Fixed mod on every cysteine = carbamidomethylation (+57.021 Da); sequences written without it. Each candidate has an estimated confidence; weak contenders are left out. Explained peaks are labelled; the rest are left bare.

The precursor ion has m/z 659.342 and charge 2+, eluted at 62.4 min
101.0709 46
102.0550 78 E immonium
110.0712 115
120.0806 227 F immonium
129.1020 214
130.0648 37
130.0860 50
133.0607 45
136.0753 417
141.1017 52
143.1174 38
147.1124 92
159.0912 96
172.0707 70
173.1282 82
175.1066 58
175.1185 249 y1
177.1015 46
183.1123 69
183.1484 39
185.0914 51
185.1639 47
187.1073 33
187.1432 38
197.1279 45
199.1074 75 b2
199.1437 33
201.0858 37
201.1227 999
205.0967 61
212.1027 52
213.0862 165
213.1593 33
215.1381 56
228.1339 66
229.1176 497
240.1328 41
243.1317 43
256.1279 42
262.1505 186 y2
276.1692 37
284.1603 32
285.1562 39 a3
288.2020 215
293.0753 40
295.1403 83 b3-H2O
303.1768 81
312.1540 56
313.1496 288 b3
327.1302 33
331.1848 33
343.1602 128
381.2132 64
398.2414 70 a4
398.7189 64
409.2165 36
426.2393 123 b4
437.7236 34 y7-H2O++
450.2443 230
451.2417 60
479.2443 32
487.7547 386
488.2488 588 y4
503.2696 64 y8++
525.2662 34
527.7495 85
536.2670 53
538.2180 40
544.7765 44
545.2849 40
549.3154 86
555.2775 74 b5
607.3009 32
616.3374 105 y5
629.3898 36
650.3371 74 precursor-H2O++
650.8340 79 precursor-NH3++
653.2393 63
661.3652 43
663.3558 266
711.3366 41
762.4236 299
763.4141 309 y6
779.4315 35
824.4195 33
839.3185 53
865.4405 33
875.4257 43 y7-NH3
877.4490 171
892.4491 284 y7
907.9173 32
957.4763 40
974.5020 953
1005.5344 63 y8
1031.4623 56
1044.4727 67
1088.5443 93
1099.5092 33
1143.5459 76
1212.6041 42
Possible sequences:
1. [Formyl]-LGNIEFKPESR, probability 85%
Modified residues: formylation on the N-terminus; Chemical formula: C58H92N16O19; Theoretical neutral mass: 1316.6725 Da; Backbone bonds with an ion: 8 of 10; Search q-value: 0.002; Organism: Homo sapiens; Order taken from the database: L1-G2, P8-E9

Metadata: Species: Homo sapiens. The study asks how oncogenic NRAS Q61 mutants are stabilised in melanoma and identifies CK1δ and the deubiquitinase USP46 as regulators. Tandem affinity purification coupled to mass spectrometry was used to find interactors of FLAG-S-tagged NRAS Q61R and USP46, compared with an empty vector control, in melanoma cells. Conditions of this sample: material: cells; treatment: bait: FLAG-S-USP46; extract: tandem affinity purification (anti-FLAG then S-protein). The proteins were cleaved with trypsin. The mass spectrometer used was Q Exactive, with HCD as the fragmentation method.